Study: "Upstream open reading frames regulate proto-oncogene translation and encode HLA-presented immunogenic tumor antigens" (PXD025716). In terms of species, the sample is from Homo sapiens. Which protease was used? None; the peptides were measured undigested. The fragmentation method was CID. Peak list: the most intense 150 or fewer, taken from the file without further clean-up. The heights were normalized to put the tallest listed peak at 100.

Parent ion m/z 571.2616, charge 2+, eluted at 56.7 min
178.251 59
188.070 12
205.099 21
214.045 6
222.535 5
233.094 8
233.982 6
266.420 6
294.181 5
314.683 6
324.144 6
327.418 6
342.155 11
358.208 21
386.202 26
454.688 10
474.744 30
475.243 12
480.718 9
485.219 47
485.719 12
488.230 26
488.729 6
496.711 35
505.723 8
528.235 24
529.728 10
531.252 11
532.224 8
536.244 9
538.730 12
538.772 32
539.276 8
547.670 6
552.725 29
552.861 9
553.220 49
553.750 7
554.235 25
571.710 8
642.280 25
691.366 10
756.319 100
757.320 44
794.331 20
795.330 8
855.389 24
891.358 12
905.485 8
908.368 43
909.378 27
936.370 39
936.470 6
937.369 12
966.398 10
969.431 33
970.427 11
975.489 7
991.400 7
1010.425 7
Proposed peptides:
#1 ATNVNNWHW | 0.99
Modifications: none
Formula: C52H68N16O14
Neutral mass: 1140.509 Da
Residues whose order the peaks leave open: A1-T2
Fragment annotation: 756.319: y5; 485.219: y7^2+; 757.320: y5 13C; 969.431: y7; 386.202: b4; 642.280: y4; 528.235: y3; 855.389: y6; 358.208: a4; 205.099: y1; 485.719: y7^2+ 13C; 342.155: y2; 970.427: y7 13C; 324.144: y2-H2O